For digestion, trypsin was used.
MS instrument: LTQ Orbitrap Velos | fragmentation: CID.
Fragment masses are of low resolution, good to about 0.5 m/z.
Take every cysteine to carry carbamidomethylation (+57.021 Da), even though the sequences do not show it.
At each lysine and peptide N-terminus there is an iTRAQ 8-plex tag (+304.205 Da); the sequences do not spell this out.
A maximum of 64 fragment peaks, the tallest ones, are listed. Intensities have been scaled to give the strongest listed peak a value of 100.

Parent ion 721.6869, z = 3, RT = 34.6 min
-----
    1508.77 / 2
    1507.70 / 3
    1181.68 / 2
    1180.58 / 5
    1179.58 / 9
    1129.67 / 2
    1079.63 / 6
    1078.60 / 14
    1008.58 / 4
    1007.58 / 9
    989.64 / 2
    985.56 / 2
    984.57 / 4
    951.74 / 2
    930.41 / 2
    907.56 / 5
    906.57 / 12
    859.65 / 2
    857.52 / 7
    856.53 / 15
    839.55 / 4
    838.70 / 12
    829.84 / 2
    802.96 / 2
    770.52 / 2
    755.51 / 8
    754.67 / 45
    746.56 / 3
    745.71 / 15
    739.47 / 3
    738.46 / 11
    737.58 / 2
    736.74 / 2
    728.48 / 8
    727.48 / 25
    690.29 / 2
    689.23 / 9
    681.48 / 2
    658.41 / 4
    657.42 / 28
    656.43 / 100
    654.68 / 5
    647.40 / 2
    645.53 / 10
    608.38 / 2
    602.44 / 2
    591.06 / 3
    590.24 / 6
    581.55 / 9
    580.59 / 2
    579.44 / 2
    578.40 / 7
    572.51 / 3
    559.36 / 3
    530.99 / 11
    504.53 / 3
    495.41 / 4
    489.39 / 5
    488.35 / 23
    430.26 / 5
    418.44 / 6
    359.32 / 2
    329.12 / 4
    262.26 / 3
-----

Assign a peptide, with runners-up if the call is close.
{"LCCPATATQEAPAPESR": "99%"}

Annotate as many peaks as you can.
262.26 y2
418.44 b1
488.35 y4
489.39 y4 M+1
559.36 y5
578.40 b2
579.44 b2 M+1
581.55 b8-H2O++
645.53 b9-H2O++
656.43 y6
657.42 y6 M+1
727.48 y7
728.48 y7 M+1
738.46 b3
739.47 b3 M+1
745.71 b11-H2O++
754.67 b11++
802.96 b12++
838.70 b13++
856.53 y8
857.52 y8 M+1
906.57 b5
907.56 b5 M+1
951.74 b15++
984.57 y9
985.56 y9 M+1
989.64 b6-H2O
1007.58 b6
1008.58 b6 M+1
1078.60 b7
1079.63 b7 M+1
1179.58 b8
1180.58 b8 M+1
1507.70 b11
1508.77 b11 M+1

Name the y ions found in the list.
y2, y4, y5, y6, y7, y8 and y9.

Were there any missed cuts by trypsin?
No site was missed.

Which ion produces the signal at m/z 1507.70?
Assignment for m/z 1507.70: b11, i.e. the first 11 residues (LCCPATATQEA), charge 1+.